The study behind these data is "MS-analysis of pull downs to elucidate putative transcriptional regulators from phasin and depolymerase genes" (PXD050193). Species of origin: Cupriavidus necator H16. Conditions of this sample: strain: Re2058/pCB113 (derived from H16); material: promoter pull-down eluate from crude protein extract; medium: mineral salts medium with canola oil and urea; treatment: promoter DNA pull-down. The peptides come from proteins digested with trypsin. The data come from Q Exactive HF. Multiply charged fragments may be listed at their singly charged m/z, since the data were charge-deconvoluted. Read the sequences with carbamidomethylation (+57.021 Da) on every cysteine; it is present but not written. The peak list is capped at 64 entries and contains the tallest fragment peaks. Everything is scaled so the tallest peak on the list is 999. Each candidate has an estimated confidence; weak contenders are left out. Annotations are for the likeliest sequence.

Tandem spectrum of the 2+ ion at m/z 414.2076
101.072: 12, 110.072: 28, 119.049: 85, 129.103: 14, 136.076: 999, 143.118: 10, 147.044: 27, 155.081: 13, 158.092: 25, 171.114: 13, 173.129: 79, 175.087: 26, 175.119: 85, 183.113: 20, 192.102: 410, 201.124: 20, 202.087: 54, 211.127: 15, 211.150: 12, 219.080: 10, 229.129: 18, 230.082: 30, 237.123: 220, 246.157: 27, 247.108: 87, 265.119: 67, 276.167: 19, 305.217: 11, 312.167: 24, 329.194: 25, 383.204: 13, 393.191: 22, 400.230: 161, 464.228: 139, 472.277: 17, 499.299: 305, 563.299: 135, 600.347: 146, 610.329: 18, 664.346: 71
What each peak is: 175.119 = y1; 246.157 = y2; 393.191 = y3; 464.228 = y4; 563.299 = y5; 664.346 = y6; 265.119 = b2; 158.092 = y1-NH3; 229.129 = y2-NH3; 329.194 = y3-CH4SO; 400.230 = y4-CH4SO; 499.299 = y5-CH4SO; 600.347 = y6-CH4SO; 247.108 = b2-H2O; 237.123 = a2; 143.118 = internal VA-CO; 171.114 = internal VA; 173.129 = internal TV-CO; 183.113 = internal TV-H2O; 201.124 = internal TV; 219.080 = internal AM(+15.99); 136.076 = Imm-Y
First choice: YTVAM(+15.99)AR, firm
Modified residues: oxidation on M5; Formula: C35H58N10O11S; Calculated monoisotopic mass: 826.4007 Da; Error: -0.1 ppm; Cleavages seen: 6 of 6; Source protein: Peptidyl-prolyl cis-trans isomerase (ppiB, Q0KCB2)